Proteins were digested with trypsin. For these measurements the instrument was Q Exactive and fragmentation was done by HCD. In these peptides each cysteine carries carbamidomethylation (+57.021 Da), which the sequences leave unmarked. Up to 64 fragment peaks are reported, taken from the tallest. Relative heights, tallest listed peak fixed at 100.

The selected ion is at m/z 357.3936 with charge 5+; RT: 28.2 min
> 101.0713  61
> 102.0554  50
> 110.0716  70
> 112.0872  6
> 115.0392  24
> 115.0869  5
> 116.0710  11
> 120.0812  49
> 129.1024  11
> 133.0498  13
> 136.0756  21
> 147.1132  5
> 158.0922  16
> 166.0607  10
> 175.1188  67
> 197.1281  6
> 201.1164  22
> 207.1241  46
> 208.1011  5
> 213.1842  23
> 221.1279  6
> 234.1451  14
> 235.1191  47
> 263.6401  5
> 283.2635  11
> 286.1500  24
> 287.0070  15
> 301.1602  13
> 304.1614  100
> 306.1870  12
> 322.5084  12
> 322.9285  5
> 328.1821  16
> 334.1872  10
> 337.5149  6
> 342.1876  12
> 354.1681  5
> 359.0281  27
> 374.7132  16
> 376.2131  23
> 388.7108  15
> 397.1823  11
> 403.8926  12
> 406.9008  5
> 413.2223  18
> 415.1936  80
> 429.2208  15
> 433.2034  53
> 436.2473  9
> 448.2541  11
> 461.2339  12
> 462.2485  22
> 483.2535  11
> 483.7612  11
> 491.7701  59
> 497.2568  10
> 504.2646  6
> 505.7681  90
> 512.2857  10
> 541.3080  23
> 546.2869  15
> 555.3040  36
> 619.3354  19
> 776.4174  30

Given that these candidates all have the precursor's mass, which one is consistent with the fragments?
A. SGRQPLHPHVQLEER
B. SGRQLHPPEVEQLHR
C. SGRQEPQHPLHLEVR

Answer: A, SGRQPLHPHVQLEER.

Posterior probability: 0.99
Fragment ions:
y1: 175.12
y2: 304.16
y3: 433.20
y4: 546.29
y8(2+): 504.26
b3: 301.16
b4: 429.22
b5(2+): 263.64
b7: 776.42
b7(2+): 388.71
b9(2+): 505.77
b9(3+): 337.51
b10(2+): 555.30
b11(2+): 619.34
b11(3+): 413.22
y1-17: 158.09
y2-18: 286.15
y3-18: 415.19
y3-18(2+): 208.10
b9-17(2+): 497.26
internal HP-28: 207.12
internal HP: 235.12
internal PHV: 334.19
internal GRQ: 342.19
internal PHVQ: 462.25
Imm-Q: 101.07
Imm-E: 102.06
Imm-H: 110.07
Imm-R-17: 112.09